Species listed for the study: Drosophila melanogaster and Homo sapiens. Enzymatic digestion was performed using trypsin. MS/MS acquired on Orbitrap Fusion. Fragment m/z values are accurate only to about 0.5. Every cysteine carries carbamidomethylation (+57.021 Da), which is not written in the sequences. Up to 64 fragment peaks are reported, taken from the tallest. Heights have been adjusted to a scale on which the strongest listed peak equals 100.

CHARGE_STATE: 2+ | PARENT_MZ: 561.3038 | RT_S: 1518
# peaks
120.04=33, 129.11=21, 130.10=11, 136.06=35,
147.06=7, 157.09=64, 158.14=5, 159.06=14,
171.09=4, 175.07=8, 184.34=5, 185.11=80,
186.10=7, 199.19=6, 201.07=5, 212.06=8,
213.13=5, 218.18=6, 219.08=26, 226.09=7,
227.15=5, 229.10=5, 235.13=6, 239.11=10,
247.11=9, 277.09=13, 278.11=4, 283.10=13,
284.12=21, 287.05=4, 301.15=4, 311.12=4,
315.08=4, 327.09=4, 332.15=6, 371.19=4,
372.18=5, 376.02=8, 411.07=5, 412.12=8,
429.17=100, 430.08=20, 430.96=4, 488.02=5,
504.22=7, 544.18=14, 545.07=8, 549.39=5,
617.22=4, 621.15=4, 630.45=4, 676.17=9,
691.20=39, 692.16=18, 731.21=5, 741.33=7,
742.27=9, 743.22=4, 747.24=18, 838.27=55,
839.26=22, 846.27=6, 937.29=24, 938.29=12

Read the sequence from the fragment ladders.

Taking the precursor at m/z 561.3038 with its charge of 2+, we get a neutral mass of 1120.593 Da.

The y ladder begins at 19.018 (water plus a proton) and is read from the C-terminus:
y1 147.06: +128.04 = K/Q
y2 218.18: +71.12 = A
y3 332.15: +113.97 = N
y4 429.17: +97.02 = P
y5 544.18: +115.01 = D
y6 691.20: +147.02 = F
y7 838.27: +147.07 = F
y8 937.29: +99.02 = V
The gap from the last y ion to the whole peptide (MH+) is 184.31, which corresponds to a gap, perhaps A + L/I, or P + S

b series from the N-terminal end, starting value H+ (1.007):
b2 185.11: +184.10 = a gap, perhaps A + L/I, or P + S
b3 284.12: +99.01 = V

What the steps support is (184.10 Da)VFFDPNA(K/Q); they leave the rest open.

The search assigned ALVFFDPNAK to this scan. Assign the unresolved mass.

AL weighs 184.121, for the gap of 184.10.
The whole peptide comes to 1120.592 Da, against 1120.593 measured.

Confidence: 99%
Peak annotations:
y1+: 147.06
y2+: 218.18
y3+: 332.15
y4+: 429.17
y5+: 544.18
y6+: 691.20
y7+: 838.27
y8+: 937.29
b2+: 185.11
b3+: 284.12
y1-H2O+: 129.11
y2-NH3+: 201.07
y3-NH3+: 315.08
y4-NH3+: 412.12
a2+: 157.09
immonium F: 120.04
y4+ isotope: 430.08
y6+ isotope: 692.16
y7+ isotope: 839.26
y8+ isotope: 938.29